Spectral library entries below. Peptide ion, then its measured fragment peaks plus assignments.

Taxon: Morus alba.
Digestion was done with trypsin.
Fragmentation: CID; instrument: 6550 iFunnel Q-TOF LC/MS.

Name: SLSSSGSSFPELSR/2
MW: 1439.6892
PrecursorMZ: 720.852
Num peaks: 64
61.0455 13
86.0954 24 immonium L/I
143.1154 16
147.0740 30
157.0593 16
173.1272 88 a2+
201.1199 67 b2+
202.1304 26
214.0818 19
220.1034 16
233.1024 12
241.1144 28
244.0917 12
252.1313 13
262.1516 21 y2+
270.1355 12
274.1007 25
288.1536 27 b3+
298.1420 12
301.1102 12
331.1066 15
357.1734 22 b4-H2O+
361.1398 24
375.1565 15
375.2325 21 y3+
426.1923 28
427.1720 17
439.1512 15
460.2026 14
462.2189 15 b5+
490.7384 28
570.2457 13
570.4520 14
593.7649 28
597.3809 29
601.3273 100 y5+
602.7896 36
604.2357 12
611.7796 20 y12-H2O++
612.2632 20
621.2928 21
633.8051 20
640.2542 18
648.3026 15
657.2446 20
658.9634 30
659.3236 13
668.7840 16
671.1771 13
677.3251 19 y13++
703.3345 24
711.8495 36 prec-H2O++
748.3962 19 y6+
749.3615 13
786.3241 14
804.3461 17
822.3513 13 b9-H2O+
835.4295 20 y7+
840.3674 12 b9+
922.4683 16 y8+
979.4815 36 y9+
1066.5111 23 y10+
1153.5604 25 y11+
1240.5635 41 y12+
ID confidence: 99%